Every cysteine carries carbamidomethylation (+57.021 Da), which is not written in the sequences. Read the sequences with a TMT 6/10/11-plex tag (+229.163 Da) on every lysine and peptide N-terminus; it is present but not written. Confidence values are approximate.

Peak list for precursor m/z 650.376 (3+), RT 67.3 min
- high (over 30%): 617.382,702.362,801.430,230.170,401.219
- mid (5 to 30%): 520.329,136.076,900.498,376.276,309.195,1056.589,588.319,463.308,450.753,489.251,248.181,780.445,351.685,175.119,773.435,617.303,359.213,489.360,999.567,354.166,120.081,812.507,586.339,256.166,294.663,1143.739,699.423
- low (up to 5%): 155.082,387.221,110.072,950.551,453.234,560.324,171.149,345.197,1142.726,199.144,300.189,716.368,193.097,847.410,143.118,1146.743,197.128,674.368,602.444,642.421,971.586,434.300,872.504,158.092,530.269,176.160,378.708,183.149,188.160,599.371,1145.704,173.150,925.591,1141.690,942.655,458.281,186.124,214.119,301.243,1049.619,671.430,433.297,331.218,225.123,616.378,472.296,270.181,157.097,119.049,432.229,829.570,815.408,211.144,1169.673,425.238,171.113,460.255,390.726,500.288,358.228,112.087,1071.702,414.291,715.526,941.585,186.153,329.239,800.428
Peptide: DSGVNVVVGLYPGSK (confidence 99%)
Modified residues: only the fixed ones | Calculated mass: 1948.1035 Da | Matched intensity: 69% | Cleavages seen: 14 of 14 | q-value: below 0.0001 | Measured neutral mass: 1948.106 Da | Order not fixed by the main ion series: none
Interpreted peaks: 136.076 = immonium Y, 143.118 = GL-CO internal, 155.082 = PG internal, 157.097 = GV internal, 171.113 = GL internal, 171.149 = VV-CO internal, 186.124 = VN-CO internal, 199.144 = VV internal, 214.119 = VN internal, 230.170 = tag ion, 256.166 = VVG internal, 270.181 = VGL internal, 300.189 = y(4)-H2O^2, 309.195 = y(4)^2, 345.197 = b(1), 376.276 = y(1), 390.726 = y(5)^2, 432.229 = b(2), 463.308 = y(2), 489.251 = b(3), 520.329 = y(3), 560.324 = a(4), 588.319 = b(4), 599.371 = y(4)-H2O, 617.382 = y(4), 674.368 = a(5), 702.362 = b(5), 773.435 = a(6), 780.445 = y(5), 801.430 = b(6), 872.504 = a(7), 900.498 = b(7), 950.551 = y(7), 999.567 = b(8), 1049.619 = y(8), 1056.589 = b(9), 1169.673 = b(10)

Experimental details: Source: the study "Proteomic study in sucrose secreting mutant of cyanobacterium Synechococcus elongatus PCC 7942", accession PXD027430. The sample was taken from Synechococcus elongatus PCC 7942 = FACHB-805. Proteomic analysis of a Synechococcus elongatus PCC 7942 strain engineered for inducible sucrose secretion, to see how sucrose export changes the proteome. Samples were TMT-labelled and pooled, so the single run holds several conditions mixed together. Cleaved with trypsin. The instrument used was Q Exactive HF.